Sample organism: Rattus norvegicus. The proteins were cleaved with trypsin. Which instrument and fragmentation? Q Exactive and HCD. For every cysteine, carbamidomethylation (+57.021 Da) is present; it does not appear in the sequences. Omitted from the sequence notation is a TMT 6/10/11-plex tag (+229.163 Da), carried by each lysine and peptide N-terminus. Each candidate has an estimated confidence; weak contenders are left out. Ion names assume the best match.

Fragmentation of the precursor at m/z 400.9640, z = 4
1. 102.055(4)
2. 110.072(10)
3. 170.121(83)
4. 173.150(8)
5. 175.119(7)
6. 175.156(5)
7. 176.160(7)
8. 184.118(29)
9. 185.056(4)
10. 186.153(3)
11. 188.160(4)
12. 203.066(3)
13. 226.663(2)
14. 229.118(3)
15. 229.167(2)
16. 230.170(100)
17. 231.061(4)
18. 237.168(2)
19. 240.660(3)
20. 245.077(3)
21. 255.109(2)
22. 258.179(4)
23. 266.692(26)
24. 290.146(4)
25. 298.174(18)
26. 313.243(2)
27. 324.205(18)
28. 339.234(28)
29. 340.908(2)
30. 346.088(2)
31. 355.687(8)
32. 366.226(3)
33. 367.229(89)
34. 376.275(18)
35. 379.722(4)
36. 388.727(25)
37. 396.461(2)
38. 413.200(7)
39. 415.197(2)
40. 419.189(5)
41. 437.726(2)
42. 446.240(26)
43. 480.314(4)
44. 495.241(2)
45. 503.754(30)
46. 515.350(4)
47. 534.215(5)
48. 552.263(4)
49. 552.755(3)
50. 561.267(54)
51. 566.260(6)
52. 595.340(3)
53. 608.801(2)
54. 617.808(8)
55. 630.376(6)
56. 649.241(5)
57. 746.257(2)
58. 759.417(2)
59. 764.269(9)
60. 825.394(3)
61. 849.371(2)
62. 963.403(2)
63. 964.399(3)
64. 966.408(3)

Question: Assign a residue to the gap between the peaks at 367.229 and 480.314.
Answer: Taking the difference yields 113.085, in agreement with leucine or isoleucine (L/I), residue mass 113.084.

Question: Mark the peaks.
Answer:
376.275,y1 +K
266.692,y2 2+ +R
324.205,y3 2+ +D
388.727,y4 2+ +E
446.240,y5 2+ +D
503.754,y6 2+ +D
561.267,y7 2+ +D
617.808,y8 2+ +L
367.229,b1 +H
184.118,b1 2+
480.314,b2 +L
240.660,b2 2+
595.340,b3 +D
298.174,b3 2+
355.687,b4 2+ +D
825.394,b5 +D
413.200,b5 2+
515.350,y2-NH3
258.179,y2-NH3 2+
630.376,y3-NH3
759.417,y4-NH3
379.722,y4-H2O 2+
437.726,y5-NH3 2+
495.241,y6-NH3 2+
552.263,y7-H2O 2+
552.755,y7-NH3 2+
608.801,y8-H2O 2+
339.234,a1
396.461,parent-H2O 4+
203.066,int DD-CO
229.118,int LD
231.061,int DD
245.077,int DE
346.088,int DDD
102.055,E immonium
110.072,H immonium
230.170,tag ion

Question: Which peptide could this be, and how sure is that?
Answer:
1) HLDDDEDRK - very strong, 99%